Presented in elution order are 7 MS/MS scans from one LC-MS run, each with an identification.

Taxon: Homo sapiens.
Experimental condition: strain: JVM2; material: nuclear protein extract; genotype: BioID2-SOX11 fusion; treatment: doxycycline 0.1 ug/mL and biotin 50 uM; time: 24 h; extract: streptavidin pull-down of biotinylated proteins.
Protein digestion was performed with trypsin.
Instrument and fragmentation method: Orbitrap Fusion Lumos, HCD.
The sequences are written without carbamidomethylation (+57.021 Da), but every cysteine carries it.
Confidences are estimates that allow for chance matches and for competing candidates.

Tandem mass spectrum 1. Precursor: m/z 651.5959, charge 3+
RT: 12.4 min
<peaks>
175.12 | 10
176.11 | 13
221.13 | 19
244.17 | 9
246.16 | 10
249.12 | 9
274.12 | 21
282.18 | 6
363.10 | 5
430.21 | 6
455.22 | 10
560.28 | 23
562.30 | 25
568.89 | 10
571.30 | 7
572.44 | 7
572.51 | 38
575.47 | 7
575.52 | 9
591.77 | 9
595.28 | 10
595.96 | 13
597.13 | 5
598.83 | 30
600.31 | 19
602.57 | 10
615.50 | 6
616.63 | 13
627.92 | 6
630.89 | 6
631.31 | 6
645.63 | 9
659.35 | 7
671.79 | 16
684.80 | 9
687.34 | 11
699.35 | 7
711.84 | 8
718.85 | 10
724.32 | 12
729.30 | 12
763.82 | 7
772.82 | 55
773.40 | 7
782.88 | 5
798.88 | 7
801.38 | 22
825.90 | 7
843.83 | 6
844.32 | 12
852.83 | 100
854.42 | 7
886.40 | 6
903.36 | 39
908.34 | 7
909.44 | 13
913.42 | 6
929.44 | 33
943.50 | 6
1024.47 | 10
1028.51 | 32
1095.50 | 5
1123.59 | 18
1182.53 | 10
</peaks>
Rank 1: FTCSDCSADGKEQYER
Confidence: confident, 99%
Runners-up: nothing close
Formula: C78H117N23O32S2; Precursor error: -0.9 ppm
Peak assignments: 175.12 (y1+), 595.28 (y4+), 724.32 (y5+), 909.44 (y7+), 455.22 (y7++), 1024.47 (y8+), 1095.50 (y9+), 1182.53 (y10+), 591.77 (y10++), 671.79 (y11++), 729.30 (y12++), 772.82 (y13++), 852.83 (y14++), 568.89 (y14+++), 903.36 (y15++), 602.57 (y15+++), 249.12 (b2+), 763.82 (y13-H2O++), 843.83 (y14-H2O++), 844.32 (y14-NH3++), 221.13 (a2+), 363.10 (internal CSD)
Another precursor seems to contribute: LCVQNSPQEAR, 2+, precursor 651.32. Ions: 246.16 (y2+), 274.12 (b2+), 600.31 (y5+), 687.34 (y6+), 801.38 (y7+), 929.44 (y8+), 1028.51 (y9+)

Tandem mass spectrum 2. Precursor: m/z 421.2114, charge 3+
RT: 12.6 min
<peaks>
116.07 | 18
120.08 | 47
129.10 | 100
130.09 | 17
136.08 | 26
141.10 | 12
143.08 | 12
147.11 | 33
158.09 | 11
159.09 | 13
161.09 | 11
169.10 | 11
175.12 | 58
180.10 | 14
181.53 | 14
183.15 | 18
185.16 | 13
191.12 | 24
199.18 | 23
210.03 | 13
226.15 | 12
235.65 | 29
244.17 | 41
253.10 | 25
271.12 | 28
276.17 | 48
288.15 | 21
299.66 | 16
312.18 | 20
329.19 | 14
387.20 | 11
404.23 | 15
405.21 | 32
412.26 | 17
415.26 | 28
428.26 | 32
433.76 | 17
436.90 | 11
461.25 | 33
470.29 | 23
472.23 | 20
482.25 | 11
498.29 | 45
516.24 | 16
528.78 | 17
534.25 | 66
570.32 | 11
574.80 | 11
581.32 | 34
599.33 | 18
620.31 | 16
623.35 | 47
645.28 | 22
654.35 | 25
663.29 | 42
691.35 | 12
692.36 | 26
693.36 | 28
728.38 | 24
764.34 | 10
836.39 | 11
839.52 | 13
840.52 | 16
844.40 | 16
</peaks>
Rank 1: MRPLTEEETR
Confidence: confident, 99%
Runners-up: nothing close
Formula: C51H88N16O19S; Precursor error: -0.7 ppm
Peak assignments: 175.12 (y1+), 276.17 (y2+), 405.21 (y3+), 534.25 (y4+), 663.29 (y5+), 764.34 (y6+), 288.15 (b2+), 498.29 (b4+), 599.33 (b5+), 728.38 (b6+), 158.09 (y1-NH3+), 387.20 (y3-H2O+), 516.24 (y4-H2O+), 645.28 (y5-H2O+), 271.12 (b2-NH3+), 581.32 (b5-H2O+), 470.29 (a4+)

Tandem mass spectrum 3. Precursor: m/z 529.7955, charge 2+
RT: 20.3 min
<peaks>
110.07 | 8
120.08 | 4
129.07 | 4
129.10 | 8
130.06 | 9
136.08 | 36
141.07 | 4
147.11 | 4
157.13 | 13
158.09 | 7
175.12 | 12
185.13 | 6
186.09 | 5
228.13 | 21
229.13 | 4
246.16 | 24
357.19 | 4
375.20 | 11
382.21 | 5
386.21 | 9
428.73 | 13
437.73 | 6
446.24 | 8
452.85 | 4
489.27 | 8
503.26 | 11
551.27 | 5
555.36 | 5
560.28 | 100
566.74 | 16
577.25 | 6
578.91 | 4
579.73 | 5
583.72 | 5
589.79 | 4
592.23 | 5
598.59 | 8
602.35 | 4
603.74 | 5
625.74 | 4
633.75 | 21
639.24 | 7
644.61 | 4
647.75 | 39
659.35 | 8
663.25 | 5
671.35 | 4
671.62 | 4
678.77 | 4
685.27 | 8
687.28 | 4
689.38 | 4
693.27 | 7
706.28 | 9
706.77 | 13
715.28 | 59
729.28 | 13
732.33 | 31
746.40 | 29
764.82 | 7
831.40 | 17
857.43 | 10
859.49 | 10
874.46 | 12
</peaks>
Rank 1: ALQGSLGGVEK
Confidence: probable, 90%
Runners-up: nothing close
Formula: C45H79N13O16; Precursor error: -0.3 ppm
Peak assignments: 147.11 (y1+), 489.27 (y5+), 602.35 (y6+), 689.38 (y7+), 746.40 (y8+), 874.46 (y9+), 437.73 (y9++), 185.13 (b2+), 129.10 (y1-H2O+), 857.43 (y9-NH3+), 428.73 (y9-H2O++), 157.13 (a2+)

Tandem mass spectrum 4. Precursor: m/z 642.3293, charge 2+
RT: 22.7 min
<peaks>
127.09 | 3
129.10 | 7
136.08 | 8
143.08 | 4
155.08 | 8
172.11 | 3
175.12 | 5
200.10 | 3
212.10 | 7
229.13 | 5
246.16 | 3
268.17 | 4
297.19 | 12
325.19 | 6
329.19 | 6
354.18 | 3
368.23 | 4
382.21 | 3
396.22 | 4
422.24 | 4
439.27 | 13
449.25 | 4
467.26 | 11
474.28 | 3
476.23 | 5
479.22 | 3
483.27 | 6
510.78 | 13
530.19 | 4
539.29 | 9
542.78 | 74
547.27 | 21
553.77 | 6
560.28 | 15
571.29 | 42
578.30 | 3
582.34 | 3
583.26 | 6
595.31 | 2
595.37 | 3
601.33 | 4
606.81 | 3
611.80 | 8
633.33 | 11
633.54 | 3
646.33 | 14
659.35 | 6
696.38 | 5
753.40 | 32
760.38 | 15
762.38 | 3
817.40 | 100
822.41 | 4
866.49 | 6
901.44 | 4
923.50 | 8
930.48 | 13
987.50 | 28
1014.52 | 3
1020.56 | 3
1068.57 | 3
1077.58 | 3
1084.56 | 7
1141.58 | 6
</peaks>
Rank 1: AAGPGLGNVAM[Oxidation]GPR
Confidence: confident, 99%
Runners-up: nothing close
Formula: C53H90N18O17S; Precursor error: -0.9 ppm
Peak assignments: 175.12 (y1+), 329.19 (y3+), 476.23 (y4+), 547.27 (y5+), 646.33 (y6+), 760.38 (y7+), 817.40 (y8+), 930.48 (y9+), 987.50 (y10+), 1084.56 (y11+), 542.78 (y11++), 1141.58 (y12+), 571.29 (y12++), 606.81 (y13++), 143.08 (b2+), 200.10 (b3+), 354.18 (b5+), 467.26 (b6+), 483.27 (y5-CH4SO+), 582.34 (y6-CH4SO+), 696.38 (y7-CH4SO+), 753.40 (y8-CH4SO+), 866.49 (y9-CH4SO+), 923.50 (y10-CH4SO+), 1020.56 (y11-CH4SO+), 510.78 (y11-CH4SO++), 1077.58 (y12-CH4SO+), 539.29 (y12-CH4SO++), 449.25 (b6-H2O+), 172.11 (a3+), 439.27 (a6+), 633.33 (precursor-H2O++), 127.09 (internal GP-CO), 155.08 (internal GP), 212.10 (internal GPG), 268.17 (internal PGL), 325.19 (internal GPGL)

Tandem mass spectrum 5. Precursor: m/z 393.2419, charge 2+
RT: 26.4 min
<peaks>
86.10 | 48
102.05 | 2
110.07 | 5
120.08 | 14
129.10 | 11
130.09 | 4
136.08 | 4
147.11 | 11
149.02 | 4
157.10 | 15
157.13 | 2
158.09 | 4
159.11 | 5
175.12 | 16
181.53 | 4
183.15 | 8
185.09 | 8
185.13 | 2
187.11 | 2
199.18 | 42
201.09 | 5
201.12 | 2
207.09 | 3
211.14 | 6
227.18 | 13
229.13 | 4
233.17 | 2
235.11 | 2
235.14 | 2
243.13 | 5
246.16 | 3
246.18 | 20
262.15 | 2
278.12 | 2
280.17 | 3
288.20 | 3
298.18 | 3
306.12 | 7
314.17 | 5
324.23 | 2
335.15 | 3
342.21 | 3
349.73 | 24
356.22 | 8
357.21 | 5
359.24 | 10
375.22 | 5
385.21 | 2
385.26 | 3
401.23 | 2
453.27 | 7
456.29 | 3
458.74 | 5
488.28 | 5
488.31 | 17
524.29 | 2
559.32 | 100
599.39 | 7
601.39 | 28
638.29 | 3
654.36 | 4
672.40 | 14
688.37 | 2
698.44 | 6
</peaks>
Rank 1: SPLLEVK
Confidence: confident, 99%
Runners-up: nothing close
Formula: C36H64N8O11; Precursor error: -0.3 ppm
Peak assignments: 147.11 (y1+), 246.18 (y2+), 375.22 (y3+), 488.31 (y4+), 601.39 (y5+), 698.44 (y6+), 349.73 (y6++), 185.09 (b2+), 298.18 (b3+), 129.10 (y1-H2O+), 130.09 (y1-NH3+), 357.21 (y3-H2O+), 280.17 (b3-H2O+), 157.10 (a2+), 324.23 (internal PLL), 356.22 (internal LLE), 453.27 (internal PLLE), 86.10 (immonium L/I), 102.05 (immonium E)

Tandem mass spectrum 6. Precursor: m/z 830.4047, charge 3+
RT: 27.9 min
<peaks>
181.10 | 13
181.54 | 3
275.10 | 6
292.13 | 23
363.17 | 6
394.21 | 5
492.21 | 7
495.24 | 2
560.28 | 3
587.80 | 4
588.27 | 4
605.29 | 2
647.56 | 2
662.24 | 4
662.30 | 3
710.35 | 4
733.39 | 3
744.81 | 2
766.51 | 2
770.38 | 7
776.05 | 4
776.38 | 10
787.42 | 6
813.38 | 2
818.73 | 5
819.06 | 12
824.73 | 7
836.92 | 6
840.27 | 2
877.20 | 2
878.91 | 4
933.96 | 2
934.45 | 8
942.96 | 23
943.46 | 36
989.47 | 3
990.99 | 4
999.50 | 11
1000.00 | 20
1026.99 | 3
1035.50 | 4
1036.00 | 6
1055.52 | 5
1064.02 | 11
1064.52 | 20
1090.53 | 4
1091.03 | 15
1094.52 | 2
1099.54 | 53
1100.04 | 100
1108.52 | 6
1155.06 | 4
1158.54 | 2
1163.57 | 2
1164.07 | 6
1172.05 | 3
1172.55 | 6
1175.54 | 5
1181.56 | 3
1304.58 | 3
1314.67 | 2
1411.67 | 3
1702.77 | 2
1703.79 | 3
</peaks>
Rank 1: YQAEIPDRLVEGESDNRNQQK
Confidence: confident, 99%
Runners-up: nothing close
Formula: C103H165N33O39; Precursor error: -0.8 ppm
Peak assignments: 787.42 (y6+), 394.21 (y6++), 989.47 (y8+), 495.24 (y8++), 1175.54 (y10+), 588.27 (y10++), 1304.58 (y11+), 836.92 (y14++), 942.96 (y16++), 999.50 (y17++), 1064.02 (y18++), 1099.54 (y19++), 1163.57 (y20++), 776.05 (y20+++), 292.13 (b2+), 363.17 (b3+), 492.21 (b4+), 605.29 (b5+), 1314.67 (b11+), 1172.05 (b20++), 933.96 (y16-H2O++), 934.45 (y16-NH3++), 990.99 (y17-NH3++), 1055.52 (y18-NH3++), 1090.53 (y19-H2O++), 1091.03 (y19-NH3++), 1155.06 (y20-NH3++), 275.10 (b2-NH3+), 824.73 (precursor-NH3+++), 776.38 (y20+++ isotope), 943.46 (y16++ isotope), 1000.00 (y17++ isotope), 1064.52 (y18++ isotope), 1100.04 (y19++ isotope), 1172.55 (b20++ isotope)

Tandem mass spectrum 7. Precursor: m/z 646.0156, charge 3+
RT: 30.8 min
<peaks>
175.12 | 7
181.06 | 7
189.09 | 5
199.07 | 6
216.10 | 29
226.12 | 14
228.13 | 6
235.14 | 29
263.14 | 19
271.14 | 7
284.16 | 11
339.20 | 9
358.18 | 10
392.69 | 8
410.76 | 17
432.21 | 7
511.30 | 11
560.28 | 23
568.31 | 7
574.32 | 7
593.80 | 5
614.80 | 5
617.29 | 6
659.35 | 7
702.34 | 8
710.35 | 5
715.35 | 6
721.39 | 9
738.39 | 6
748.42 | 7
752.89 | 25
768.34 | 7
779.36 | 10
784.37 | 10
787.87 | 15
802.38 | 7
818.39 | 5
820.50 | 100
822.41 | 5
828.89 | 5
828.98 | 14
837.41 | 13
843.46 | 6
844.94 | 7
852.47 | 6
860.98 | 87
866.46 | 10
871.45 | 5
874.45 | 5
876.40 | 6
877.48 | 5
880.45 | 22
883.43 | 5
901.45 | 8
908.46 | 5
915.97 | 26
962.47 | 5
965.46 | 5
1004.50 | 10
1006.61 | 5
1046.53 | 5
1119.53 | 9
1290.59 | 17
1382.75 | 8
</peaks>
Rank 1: SQPQLTQM[Oxidation]SVPLVHQVK
Confidence: probable, 90%
Runners-up: nothing close
Formula: C84H142N24O26S; Precursor error: +0.1 ppm
Peak assignments: 511.30 (y4+), 820.50 (y7+), 410.76 (y7++), 1006.61 (y9+), 1382.75 (y12+), 748.42 (y13++), 860.98 (y15++), 574.32 (y15+++), 216.10 (b2+), 828.98 (y15-CH4SO++), 852.47 (y15-NH3++), 199.07 (b2-NH3+), 284.16 (internal SVP), 339.20 (internal PQL), 568.31 (internal PQLTQ), 715.35 (internal PQLTQM[Oxidation])